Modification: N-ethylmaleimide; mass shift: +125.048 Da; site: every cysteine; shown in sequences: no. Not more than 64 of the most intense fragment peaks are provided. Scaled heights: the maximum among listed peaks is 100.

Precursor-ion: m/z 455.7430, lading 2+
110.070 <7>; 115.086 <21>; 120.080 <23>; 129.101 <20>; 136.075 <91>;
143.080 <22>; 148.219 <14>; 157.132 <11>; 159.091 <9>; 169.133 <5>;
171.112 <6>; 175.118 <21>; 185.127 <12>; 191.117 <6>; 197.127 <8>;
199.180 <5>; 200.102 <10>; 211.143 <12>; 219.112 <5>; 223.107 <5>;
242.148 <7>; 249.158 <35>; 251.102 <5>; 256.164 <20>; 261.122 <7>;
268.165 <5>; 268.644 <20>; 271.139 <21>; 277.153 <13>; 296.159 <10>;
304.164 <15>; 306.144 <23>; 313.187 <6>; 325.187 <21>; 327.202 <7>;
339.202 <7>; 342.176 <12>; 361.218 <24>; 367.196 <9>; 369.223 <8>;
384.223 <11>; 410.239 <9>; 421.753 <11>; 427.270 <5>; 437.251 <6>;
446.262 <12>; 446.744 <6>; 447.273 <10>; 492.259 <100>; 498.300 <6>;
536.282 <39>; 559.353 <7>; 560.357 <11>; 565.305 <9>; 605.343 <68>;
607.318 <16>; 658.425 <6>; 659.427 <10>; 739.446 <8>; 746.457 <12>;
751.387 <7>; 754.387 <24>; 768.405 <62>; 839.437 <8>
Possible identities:
1) AAYIMSVR (99%)
Mods: none
Mass error: -3.0 ppm
Intensity explained: 46%
Cleavages seen: 6 of 7
Observed mass: 909.471 Da
Residues whose order the peaks leave open: S6-V7
Annotated peaks: [(115.086, "a2"), (136.075, "Imm-Y"), (143.080, "b2"), (175.118, "y1"), (249.158, "internal-YI-CO"), (277.153, "internal-YI"), (306.144, "b3"), (361.218, "y3"), (492.259, "y4"), (605.343, "y5"), (768.405, "y6"), (839.437, "y7")]

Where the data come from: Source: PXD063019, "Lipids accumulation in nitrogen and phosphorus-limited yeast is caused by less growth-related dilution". Species in the dataset: Yarrowia lipolytica and Rhodotorula toruloides. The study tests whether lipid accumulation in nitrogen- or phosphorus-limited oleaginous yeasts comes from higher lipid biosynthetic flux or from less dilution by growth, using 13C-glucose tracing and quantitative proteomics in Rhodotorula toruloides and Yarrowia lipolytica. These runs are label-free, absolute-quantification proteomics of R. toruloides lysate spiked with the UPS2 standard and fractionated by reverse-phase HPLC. Conditions of this sample: strain: IFO0880; material: cells; method: label-free data-dependent acquisition, Orbitrap Fusion Lumos. The protease here was trypsin. Which fragmentation method? HCD.